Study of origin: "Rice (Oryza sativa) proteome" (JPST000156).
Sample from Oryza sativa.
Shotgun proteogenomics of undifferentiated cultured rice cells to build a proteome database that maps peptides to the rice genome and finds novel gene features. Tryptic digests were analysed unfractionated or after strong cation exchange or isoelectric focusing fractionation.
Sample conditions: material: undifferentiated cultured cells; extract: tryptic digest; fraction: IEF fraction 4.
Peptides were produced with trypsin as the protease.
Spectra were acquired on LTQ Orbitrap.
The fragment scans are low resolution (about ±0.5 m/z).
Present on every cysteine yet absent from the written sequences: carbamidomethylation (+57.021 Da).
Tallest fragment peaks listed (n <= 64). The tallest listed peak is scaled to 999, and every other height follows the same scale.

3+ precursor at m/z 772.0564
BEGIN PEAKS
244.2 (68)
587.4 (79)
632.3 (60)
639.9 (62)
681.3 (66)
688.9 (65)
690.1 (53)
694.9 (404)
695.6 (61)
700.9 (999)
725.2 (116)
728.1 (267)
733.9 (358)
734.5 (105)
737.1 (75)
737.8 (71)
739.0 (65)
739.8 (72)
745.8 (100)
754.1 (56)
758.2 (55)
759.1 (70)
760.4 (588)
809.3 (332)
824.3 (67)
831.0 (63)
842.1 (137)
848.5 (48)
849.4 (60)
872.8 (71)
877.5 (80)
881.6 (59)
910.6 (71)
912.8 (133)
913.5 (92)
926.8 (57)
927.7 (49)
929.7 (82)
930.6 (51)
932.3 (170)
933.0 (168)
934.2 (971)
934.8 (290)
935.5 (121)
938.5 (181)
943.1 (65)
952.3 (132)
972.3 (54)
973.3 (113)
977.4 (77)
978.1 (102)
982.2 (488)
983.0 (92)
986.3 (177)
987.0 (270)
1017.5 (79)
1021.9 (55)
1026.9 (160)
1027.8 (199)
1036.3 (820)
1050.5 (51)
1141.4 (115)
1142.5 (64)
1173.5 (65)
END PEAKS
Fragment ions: 244.2 y2 +PK; 632.3 y6; 848.5 y8 +TD; 935.5 y9 +S; 1036.3 y10 +T; 1173.5 y11 +H; 587.4 y11^2+; 745.8 y14^2+ +FGI; 831.0 y16^2+ +GI; 881.6 y17^2+ +T; 938.5 y18^2+ +N; 982.2 y19^2+ +S; 1050.5 y20^2+ +H; 700.9 y20^3+; 824.3 b8; 1141.4 b11 +FGI; 639.9 b12^2+ +H; 842.1 b16^2+; 877.5 b17^2+ +A; 912.8 b18^2+ +A; 986.3 b19^2+ +F; 1026.9 b20-H2O^2+; 725.2 b14-NH3^2+ or b14-H2O^2+; 733.9 b14^2+ or y21^3+; 1142.5 b11 M+1
Leading candidate: DVHSNTGIFGIHTSTDAAFVPK [0.99]
Mods: none; Elemental formula: C103H156N28O33; Matched intensity: 45%; Backbone bonds with an ion: 15 of 21; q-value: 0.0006; Protein's organism: Oryza sativa; Precursor neutral mass: 2313.147 Da; Order not shown by the fragments: D1-V2, G7-I8, F9-I11, T15-D16, P21-K22